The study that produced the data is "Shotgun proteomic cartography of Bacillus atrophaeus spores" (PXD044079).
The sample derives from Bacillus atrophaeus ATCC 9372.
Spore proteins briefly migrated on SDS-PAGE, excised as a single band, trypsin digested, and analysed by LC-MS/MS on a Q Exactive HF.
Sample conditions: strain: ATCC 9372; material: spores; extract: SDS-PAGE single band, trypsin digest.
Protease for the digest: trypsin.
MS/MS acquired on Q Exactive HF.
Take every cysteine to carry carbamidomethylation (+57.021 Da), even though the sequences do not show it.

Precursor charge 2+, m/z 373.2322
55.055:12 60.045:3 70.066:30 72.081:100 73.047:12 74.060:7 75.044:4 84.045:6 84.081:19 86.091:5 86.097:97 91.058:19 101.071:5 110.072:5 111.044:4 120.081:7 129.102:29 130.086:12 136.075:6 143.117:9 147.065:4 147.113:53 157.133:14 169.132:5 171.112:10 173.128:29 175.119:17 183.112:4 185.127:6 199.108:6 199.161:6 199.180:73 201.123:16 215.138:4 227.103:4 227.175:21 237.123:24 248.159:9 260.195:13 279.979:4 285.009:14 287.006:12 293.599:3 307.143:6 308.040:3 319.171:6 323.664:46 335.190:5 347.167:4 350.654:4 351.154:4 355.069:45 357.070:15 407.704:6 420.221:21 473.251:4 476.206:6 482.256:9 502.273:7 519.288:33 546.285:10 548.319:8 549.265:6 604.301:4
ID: LIVTGSR
Confidence in the match: 90%
Mods: none
Bond coverage: 4 of 6
From protein: Na+/H+ antiporter (BATR1942_03465, A0ABN3ZA87)
Protein positions: 596-602
Taxon: Bacillus atrophaeus
Stretches of unproven order: G5-S6
Fragment annotation:
60.05 → imm S
72.08 → imm V
74.06 → imm T
86.10 → imm L/I
175.12 → y1
199.18 → a2
227.18 → b2
319.17 → y3
420.22 → y4
519.29 → y5